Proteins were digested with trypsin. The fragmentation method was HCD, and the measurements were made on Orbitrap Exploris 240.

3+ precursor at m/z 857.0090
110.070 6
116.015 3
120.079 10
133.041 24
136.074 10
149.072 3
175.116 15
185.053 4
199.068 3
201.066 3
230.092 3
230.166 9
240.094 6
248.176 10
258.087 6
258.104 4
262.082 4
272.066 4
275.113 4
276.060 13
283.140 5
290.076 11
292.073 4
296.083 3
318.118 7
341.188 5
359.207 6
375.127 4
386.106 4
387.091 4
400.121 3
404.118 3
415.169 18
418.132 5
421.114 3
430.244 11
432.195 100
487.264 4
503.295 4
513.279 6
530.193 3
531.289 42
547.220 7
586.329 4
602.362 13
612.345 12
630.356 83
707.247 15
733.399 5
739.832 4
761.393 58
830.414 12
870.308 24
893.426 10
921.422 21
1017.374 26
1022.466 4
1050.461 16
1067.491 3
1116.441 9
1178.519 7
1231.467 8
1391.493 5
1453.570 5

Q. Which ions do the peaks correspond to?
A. 175.116 -> y1; 432.195 -> y3; 547.220 -> y4; 707.247 -> y5; 870.308 -> y6; 1017.374 -> y7; 1116.441 -> y8; 1231.467 -> y9; 1391.493 -> y10; 359.207 -> b1; 430.244 -> b2; 531.289 -> b3; 630.356 -> b4; 761.393 -> b5; 921.422 -> b6; 1050.461 -> b7; 1178.519 -> b8; 1453.570 -> b10; 318.118 -> y2-NH3; 415.169 -> y3-NH3; 530.193 -> y4-NH3; 513.279 -> b3-H2O; 612.345 -> b4-H2O; 503.295 -> a3; 602.362 -> a4; 733.399 -> a5; 893.426 -> a6; 1022.466 -> a7; 230.092 -> internal-PC(+57.02)-CO; 240.094 -> internal-EQ-H2O; 258.087 -> internal-PC(+57.02); 258.104 -> internal-EQ; 262.082 -> internal-C(+57.02)E-CO; 272.066 -> internal-C(+57.02)E-H2O; 276.060 -> internal-C(+57.02)D; 290.076 -> internal-C(+57.02)E; 292.073 -> internal-MC(+57.02); 375.127 -> internal-C(+57.02)DV; 400.121 -> internal-C(+57.02)EQ-H2O; 404.118 -> internal-QC(+57.02)D; 418.132 -> internal-C(+57.02)EQ; 421.114 -> internal-MC(+57.02)E; 120.079 -> imm F; 133.041 -> imm C(cam); 136.074 -> imm Y; 230.166 -> tag ion

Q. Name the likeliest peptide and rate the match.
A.
1) (+229.16)-EATVMC(+57.02)EQC(+57.02)DVFYC(+57.02)DPC(+57.02)R, high